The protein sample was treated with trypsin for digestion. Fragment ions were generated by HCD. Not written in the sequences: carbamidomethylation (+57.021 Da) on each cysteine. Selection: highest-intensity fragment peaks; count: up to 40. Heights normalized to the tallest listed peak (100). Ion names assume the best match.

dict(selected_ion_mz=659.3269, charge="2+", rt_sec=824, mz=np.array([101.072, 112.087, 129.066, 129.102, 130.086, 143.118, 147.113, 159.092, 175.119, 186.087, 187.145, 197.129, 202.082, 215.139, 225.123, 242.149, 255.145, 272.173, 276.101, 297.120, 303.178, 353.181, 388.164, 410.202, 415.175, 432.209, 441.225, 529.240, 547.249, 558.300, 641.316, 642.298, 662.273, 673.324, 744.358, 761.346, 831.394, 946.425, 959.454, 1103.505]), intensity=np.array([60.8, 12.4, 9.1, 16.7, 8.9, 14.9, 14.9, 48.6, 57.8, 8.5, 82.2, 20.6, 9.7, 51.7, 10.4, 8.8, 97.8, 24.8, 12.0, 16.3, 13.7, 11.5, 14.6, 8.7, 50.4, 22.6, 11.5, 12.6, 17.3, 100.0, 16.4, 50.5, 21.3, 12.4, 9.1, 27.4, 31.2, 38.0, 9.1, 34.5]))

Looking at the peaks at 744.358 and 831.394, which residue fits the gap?
For a gap of 87.036, the match is serine (S), with residue mass 87.032.

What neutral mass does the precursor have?
1316.639 Da; that is (m/z − 1.00728) times 2.

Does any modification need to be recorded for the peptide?
No reportable modification.

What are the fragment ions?
Imm-Q (101.072); Imm-R-NH3 (112.087); y1 (175.119); a2 (187.145); b2-H2O (197.129); b2 (215.139); y2 (303.178); y5 (558.300); y6 (673.324); y7 (744.358); y8 (831.394); y9 (959.454); y11 (1103.505)

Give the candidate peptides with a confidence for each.
* TLGSQSADPTGQR (firm)
Probable second peptide in the scan: ELQGQVDDEQR, 2+, precursor 658.81. Ions: y4 (547.249); y5 (662.273); y6 (761.346); y8 (946.425)